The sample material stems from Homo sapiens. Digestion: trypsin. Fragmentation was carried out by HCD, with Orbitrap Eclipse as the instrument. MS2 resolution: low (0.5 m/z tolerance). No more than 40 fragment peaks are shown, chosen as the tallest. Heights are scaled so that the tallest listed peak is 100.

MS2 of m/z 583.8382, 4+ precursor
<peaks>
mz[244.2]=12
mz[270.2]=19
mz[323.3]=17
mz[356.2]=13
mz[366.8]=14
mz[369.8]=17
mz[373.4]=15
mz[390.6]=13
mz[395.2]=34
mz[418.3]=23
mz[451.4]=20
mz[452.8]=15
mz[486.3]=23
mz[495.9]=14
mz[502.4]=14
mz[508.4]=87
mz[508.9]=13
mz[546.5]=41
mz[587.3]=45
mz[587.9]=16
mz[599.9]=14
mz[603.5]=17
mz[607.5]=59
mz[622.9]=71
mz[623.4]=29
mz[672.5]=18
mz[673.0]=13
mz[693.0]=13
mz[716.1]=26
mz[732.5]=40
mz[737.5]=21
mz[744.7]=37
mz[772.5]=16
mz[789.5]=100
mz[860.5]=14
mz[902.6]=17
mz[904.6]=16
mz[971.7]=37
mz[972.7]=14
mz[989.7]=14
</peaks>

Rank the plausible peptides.
(+304.21)-LQGEGLSVAGIVC(+57.02)HVGK(+304.21) [0.99]

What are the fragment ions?
* 451.4 = y1
* 508.4 = y2
* 607.5 = y3
* 744.7 = y4
* 904.6 = y5
* 452.8 = y5++
* 502.4 = y6++
* 587.3 = y8++
* 622.9 = y9++
* 672.5 = y10++
* 716.1 = y11++
* 418.3 = b1
* 546.5 = b2
* 603.5 = b3
* 732.5 = b4
* 789.5 = b5
* 902.6 = b6
* 989.7 = b7
* 971.7 = b7-H2O
* 772.5 = y12++ or b5-NH3
* 972.7 = b7-H2O iso1

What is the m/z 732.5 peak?
The ion b4 gives the peak at m/z 732.5; it corresponds to the first 4 residues (LQGE), charge 1+.

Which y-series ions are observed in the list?
y1, y2, y3, y4, y5, y6, y8, y9, y10 and y11.

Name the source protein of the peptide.
Dehydrogenase/reductase SDR family member 2, mitochondrial (DHRS2, Q13268), residues 80 to 96.